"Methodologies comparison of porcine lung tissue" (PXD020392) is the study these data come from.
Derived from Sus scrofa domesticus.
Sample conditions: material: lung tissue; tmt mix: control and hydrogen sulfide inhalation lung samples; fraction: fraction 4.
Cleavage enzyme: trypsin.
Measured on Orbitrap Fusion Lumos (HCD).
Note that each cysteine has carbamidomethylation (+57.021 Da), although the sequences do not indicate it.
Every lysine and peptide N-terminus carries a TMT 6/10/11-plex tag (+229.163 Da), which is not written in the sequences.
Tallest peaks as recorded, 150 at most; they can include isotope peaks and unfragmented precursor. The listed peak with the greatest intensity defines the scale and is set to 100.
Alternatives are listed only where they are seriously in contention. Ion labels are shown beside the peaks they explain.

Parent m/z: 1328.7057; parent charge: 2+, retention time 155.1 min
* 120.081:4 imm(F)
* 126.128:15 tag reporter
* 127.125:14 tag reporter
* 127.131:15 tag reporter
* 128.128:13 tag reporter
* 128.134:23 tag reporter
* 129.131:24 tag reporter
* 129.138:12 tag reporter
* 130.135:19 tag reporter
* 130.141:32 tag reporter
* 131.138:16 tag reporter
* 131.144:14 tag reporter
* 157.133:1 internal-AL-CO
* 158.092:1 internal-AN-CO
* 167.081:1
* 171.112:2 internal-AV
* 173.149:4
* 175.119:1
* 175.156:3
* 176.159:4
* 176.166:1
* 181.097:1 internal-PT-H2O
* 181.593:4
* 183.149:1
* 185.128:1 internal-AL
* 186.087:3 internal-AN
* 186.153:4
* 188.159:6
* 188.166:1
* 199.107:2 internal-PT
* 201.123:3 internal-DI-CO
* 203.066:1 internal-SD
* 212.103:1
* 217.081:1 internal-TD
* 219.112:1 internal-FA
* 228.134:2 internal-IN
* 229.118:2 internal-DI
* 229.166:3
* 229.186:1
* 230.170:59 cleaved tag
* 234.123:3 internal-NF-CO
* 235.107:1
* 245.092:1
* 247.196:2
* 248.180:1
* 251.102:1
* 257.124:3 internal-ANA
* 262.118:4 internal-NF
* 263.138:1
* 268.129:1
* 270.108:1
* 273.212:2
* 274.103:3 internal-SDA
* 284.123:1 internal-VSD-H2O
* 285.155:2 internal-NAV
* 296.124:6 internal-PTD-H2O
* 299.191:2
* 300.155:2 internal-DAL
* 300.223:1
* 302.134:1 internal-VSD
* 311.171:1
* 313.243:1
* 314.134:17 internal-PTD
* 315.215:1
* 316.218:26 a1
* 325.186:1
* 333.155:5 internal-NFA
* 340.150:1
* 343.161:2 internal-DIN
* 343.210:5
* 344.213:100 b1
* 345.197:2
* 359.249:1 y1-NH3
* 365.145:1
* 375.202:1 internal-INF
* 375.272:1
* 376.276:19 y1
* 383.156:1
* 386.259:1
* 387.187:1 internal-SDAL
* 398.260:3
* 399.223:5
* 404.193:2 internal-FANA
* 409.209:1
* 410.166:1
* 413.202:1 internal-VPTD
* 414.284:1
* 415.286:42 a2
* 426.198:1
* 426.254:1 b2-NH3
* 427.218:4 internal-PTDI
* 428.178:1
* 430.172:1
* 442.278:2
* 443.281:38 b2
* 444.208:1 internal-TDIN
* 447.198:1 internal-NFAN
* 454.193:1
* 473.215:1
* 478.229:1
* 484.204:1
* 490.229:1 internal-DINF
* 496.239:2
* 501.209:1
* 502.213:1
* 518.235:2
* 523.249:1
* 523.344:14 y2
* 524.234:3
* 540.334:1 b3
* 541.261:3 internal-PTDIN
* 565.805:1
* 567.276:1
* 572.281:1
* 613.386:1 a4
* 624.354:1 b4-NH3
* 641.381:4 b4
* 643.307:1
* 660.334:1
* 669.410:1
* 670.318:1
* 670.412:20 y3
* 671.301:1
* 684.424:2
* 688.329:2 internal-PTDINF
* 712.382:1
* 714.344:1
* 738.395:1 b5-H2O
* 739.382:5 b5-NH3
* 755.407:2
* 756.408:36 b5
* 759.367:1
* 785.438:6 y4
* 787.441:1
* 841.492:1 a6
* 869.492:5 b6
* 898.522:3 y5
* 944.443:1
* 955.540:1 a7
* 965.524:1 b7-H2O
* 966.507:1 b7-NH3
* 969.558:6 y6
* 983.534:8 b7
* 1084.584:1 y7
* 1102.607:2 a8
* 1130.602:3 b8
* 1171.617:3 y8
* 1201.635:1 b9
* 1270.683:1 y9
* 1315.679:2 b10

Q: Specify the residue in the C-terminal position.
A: K (lysine).

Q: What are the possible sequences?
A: NVPTDINFANAVSDALDFFK
Confidence: confident, 99%

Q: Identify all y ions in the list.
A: y1, y2, y3, y4, y5, y6, y7, y8 and y9.

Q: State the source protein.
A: Glycerophosphocholine cholinephosphodiesterase ENPP6 (ENPP6, Q58D68), residues 159 to 178 (shared; other genes: 2).

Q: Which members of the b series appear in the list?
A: b1, b2, b3, b4, b5, b6, b7, b8, b9 and b10.